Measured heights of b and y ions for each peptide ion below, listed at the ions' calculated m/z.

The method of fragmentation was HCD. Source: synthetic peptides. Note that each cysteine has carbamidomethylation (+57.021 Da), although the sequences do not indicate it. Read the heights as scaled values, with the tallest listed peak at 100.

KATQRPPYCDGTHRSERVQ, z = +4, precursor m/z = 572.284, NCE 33
147.076 11 y1+
200.139 3 b2+
402.246 1 y3+
531.289 2 y4+
535.279 31 y9++
567.930 3 y14+++
592.792 2 y10++
609.290 4 b10++
618.321 2 y5+
619.964 3 y15+++
662.650 9 y16+++
688.325 1 b12++
696.333 62 y17+++
714.020 8 b18+++
720.012 100 y18+++
802.865 2 y13++
851.392 7 y14++

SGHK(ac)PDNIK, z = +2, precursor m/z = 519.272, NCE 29
147.113 51 y1+
260.197 5 y2+
282.120 23 b3+
374.240 15 y3+
389.678 6 b7++
446.220 4 b8++
447.246 100 y7++
452.225 86 b4+
475.756 12 y8++
489.267 5 y4+
586.320 99 y5+
664.305 9 b6+
756.425 35 y6+
778.348 26 b7+
891.432 26 b8+

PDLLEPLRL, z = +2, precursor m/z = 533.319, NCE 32
213.087 100 b2+
288.203 3 y2+
326.171 65 b3+
401.287 1 y3+
439.255 9 b4+
467.771 2 b8++
498.340 88 y4+
568.298 6 b5+
627.382 77 y5+
740.466 72 y6+
853.551 54 y7+
968.578 55 y8+

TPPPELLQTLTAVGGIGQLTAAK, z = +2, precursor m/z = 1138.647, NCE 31
147.113 7 y1+
199.108 43 b2+
218.150 12 y2+
289.187 16 y3+
296.160 23 b3+
390.235 29 y4+
503.319 13 y5+
522.256 5 b5+
631.377 4 y6+
635.340 50 b6+
688.399 32 y7+
748.424 20 b7+
801.483 7 y8+
858.504 17 y9+
876.483 13 b8+
915.526 50 y10+
977.530 9 b9+
1014.594 22 y11+
1039.596 100 y21++
1085.631 16 y12+
1088.123 38 y22++
1090.614 13 b10+
1186.679 29 y13+
1262.699 7 b12+
1299.763 17 y14+
1361.767 12 b13+
1400.811 20 y15+
1475.810 4 b15+
1528.869 15 y16+
1588.895 2 b16+
1755.037 4 y18+
1981.133 9 y20+

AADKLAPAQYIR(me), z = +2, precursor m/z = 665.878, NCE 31
143.081 4 b2+
189.135 10 y1+
258.108 6 b3+
386.203 13 b4+
499.287 31 b5+
537.327 11 y9++
570.325 29 b6+
593.341 1 y4+
594.840 5 y10++
664.378 3 y5+
761.430 100 y6+
832.468 81 y7+
945.552 51 y8+
1073.647 1 y9+
1142.620 1 b11+
1188.674 2 y10+

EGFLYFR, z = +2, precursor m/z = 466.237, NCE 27
175.119 10 y1+
187.071 6 b2+
299.671 4 y4++
322.187 44 y2+
334.140 6 b3+
373.205 2 y5++
485.251 100 y3+
598.335 39 y4+
745.403 10 y5+
802.425 7 y6+

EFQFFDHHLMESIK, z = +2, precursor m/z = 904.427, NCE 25
147.113 23 y1+
260.197 23 y2+
347.229 68 y3+
405.177 45 b3+
497.761 23 y8++
607.312 50 y5+
702.342 36 y11++
720.396 27 y6+
731.316 23 b11++
774.832 100 b12++
839.906 50 y13++
857.455 45 y7+
951.400 36 b7+
994.514 91 y8+
1109.541 68 y9+
1201.542 32 b9+
1256.609 59 y10+
1403.678 59 y11+

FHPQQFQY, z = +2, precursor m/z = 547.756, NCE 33
182.081 92 y1+
255.627 3 b4++
285.135 62 b2+
310.140 10 y2+
319.656 14 b5++
382.187 5 b3+
393.190 7 b6++
457.219 2 b7++
510.246 31 b4+
638.305 100 b5+
785.373 41 b6+
810.378 2 y6+
913.432 16 b7+